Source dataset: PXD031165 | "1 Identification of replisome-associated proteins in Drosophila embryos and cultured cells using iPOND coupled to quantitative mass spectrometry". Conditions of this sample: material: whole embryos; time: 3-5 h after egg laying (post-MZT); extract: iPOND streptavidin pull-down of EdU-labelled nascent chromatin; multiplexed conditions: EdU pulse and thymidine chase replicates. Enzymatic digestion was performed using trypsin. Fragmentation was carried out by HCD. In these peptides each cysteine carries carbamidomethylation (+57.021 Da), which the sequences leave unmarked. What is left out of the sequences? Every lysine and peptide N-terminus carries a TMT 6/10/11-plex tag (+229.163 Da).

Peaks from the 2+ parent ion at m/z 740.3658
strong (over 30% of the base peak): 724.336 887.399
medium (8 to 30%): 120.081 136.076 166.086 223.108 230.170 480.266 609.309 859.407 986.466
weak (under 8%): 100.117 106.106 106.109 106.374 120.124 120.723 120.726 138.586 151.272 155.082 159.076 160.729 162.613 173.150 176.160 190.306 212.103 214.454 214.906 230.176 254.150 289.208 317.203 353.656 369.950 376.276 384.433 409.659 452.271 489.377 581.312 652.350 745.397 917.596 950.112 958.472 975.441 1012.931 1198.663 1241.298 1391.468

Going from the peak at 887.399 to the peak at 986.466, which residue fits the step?
The residue mass of valine (V) is 99.068, which matches the gap of 99.067.

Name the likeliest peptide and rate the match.
SYEDYVVATGF [very high]

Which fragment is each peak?
120.081 (imm. F); 136.076 (imm. Y); 159.076 (int. TG); 166.086 (y_1); 223.108 (y_2); 230.170 (whole tag); 289.208 (a_1); 317.203 (b_1); 452.271 (a_2); 480.266 (b_2); 581.312 (a_3); 609.309 (b_3); 724.336 (b_4); 859.407 (a_5); 887.399 (b_5); 958.472 (a_6); 986.466 (b_6)

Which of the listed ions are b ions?
b1, b2, b3, b4, b5 and b6.

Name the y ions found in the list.
y1 and y2.